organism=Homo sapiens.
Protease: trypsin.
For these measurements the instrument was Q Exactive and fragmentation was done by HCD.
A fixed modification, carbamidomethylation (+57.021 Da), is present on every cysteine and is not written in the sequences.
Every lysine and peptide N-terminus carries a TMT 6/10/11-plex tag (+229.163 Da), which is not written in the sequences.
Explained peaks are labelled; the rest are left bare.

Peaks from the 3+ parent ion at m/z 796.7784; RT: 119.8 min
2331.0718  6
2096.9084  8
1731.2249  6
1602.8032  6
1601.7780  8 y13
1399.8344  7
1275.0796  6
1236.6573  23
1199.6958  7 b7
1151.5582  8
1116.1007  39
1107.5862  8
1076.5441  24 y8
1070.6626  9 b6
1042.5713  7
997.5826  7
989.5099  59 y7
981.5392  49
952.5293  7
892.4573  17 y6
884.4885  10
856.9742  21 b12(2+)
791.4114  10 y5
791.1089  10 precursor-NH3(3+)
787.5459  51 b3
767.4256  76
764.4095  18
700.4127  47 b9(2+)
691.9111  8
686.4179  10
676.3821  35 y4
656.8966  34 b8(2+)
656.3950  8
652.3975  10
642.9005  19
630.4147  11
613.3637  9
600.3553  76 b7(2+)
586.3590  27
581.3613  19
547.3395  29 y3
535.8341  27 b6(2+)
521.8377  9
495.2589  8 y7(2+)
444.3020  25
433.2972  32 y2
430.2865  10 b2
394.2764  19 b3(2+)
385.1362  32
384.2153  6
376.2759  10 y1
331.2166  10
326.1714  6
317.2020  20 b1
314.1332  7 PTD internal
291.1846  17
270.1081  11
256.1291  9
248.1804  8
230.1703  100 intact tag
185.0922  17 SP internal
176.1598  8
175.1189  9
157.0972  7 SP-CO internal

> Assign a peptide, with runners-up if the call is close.
* SLKPGEELSPTDENGK, very high

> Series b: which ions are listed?
b1, b2, b3, b6, b7, b8, b9 and b12.